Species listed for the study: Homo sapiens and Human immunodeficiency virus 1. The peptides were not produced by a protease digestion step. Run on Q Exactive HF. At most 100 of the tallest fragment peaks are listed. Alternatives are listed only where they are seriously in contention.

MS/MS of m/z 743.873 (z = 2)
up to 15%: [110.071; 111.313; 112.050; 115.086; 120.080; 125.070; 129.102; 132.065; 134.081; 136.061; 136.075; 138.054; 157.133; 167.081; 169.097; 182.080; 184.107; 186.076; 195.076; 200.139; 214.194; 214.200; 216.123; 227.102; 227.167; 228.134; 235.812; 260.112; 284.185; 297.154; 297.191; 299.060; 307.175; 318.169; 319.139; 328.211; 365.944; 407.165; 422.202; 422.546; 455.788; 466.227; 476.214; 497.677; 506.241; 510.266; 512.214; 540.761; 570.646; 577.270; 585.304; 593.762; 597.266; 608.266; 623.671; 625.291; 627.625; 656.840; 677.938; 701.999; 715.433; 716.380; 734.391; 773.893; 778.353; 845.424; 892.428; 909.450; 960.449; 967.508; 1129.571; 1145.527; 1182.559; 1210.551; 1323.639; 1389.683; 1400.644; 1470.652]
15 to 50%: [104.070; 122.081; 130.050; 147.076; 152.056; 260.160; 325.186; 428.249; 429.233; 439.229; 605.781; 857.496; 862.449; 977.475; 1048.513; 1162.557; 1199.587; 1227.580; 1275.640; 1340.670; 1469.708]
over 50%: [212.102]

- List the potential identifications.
  #1 PNLNADQRNGFIQ - 99%

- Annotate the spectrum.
  120.08 is immonium F, 130.05 is y1-NH3+, 147.08 is y1+, 184.11 is a2+, 195.08 is b2-NH3+, 200.14 is internal-NL-CO, 212.10 is b2+, 228.13 is internal-NL, 260.16 is y2+, 297.19 is a3+, 307.18 is b3-H2O+, 319.14 is internal-NGF, 325.19 is b3+, 422.20 is b4-NH3+, 439.23 is b4+, 510.27 is b5+, 540.76 is b10++, 605.78 is b11-NH3++, 608.27 is b6-NH3+, 625.29 is b6+, 734.39 is y6+, 845.42 is y7-NH3+, 862.45 is y7+, 892.43 is b8-NH3+, 909.45 is b8+, 960.45 is y8-NH3+, 977.48 is y8+, 1048.51 is y9+, 1145.53 is y10-NH3+, 1162.56 is y10+, 1199.59 is a11+, 1210.55 is b11-NH3+, 1227.58 is b11+, 1275.64 is y11+, 1323.64 is b12-NH3+, 1340.67 is b12+, 1389.68 is y12+

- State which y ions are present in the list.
  y1, y2, y6, y7, y8, y9, y10, y11 and y12.